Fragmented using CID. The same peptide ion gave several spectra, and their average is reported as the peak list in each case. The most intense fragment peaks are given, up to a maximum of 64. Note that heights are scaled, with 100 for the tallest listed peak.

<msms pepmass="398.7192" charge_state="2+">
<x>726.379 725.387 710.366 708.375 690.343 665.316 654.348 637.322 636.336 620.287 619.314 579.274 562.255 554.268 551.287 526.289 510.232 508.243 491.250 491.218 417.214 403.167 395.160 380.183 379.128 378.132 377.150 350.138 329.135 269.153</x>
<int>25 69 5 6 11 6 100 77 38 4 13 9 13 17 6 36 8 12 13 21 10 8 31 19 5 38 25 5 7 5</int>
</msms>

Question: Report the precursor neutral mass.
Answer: The calculation (m/z − 1.00728) × 2 returns 795.424 Da.

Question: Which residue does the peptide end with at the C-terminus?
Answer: It is lysine (K).

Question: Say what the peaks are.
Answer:
y5	654.348
y5-NH3	637.322
y6	725.387
y5-H2O	636.336
y4	526.289
y6 iso1	726.379
y6-NH3	708.375

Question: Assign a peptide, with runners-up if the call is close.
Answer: {"AAQEHLK": "98%"}

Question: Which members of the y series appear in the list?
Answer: y4, y5 and y6.

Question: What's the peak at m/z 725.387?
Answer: m/z 725.387 is assigned as y6, that is, the last 6 residues (AQEHLK), charge 1+.

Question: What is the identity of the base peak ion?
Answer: At m/z 654.348: y5, corresponding to the last 5 residues (QEHLK), charge 1+.